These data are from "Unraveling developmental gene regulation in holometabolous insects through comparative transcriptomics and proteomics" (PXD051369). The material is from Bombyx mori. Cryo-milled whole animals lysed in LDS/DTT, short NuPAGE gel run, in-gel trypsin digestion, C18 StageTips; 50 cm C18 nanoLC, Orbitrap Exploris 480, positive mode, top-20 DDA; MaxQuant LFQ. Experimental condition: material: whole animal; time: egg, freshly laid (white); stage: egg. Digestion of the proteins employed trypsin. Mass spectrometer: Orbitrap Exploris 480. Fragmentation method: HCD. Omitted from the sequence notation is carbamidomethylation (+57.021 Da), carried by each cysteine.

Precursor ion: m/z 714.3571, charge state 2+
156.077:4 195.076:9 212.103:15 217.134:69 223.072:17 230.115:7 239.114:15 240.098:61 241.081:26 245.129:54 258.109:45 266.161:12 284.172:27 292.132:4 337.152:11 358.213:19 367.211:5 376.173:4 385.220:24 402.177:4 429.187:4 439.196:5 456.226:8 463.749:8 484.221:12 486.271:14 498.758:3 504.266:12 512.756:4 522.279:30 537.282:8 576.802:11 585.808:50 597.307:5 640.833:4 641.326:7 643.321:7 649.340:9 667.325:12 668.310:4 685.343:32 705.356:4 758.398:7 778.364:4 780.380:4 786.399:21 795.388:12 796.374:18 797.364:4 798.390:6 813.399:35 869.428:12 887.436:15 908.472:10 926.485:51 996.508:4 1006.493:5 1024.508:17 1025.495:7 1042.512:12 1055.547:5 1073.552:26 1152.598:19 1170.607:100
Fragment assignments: 217.134: int. PF-CO; 230.115: a2+; 239.114: int. HT; 240.098: b2-H2O+; 241.081: b2-NH3+; 245.129: int. PF; 258.109: b2+; 266.161: y2-H2O+; 284.172: y2+; 292.132: int. QY; 337.152: b3-H2O+; 358.213: int. PFL; 367.211: y3-H2O+; 376.173: int. HTH; 385.220: y3+; 402.177: int. YHT; 429.187: int. QYH; 463.749: y7++; 484.221: b4-H2O+; 486.271: int. QPFL; 504.266: y4-H2O+; 522.279: y4+; 537.282: y8++; 576.802: y9-H2O++; 585.808: y9++; 597.307: b5-H2O+; 640.833: y10-H2O++; 641.326: y10-NH3++; 649.340: int. PFLQY; 668.310: y5-NH3+; 685.343: y5+; 705.356: p-H2O++; 786.399: int. PFLQYH; 795.388: y6-H2O+; 796.374: y6-NH3+; 813.399: y6+; 908.472: y7-H2O+; 926.485: y7+; 1055.547: y8-H2O+; 1073.552: y8+; 1152.598: y9-H2O+; 1170.607: y9+
Assignment: EQPFLQYHTHK
Match confidence: 99%
PTMs: none
Chemical formula: C66H94N18O18
Calculated mass: 1426.6993 Da
Matched intensity: 83%
Bond coverage: 8 of 10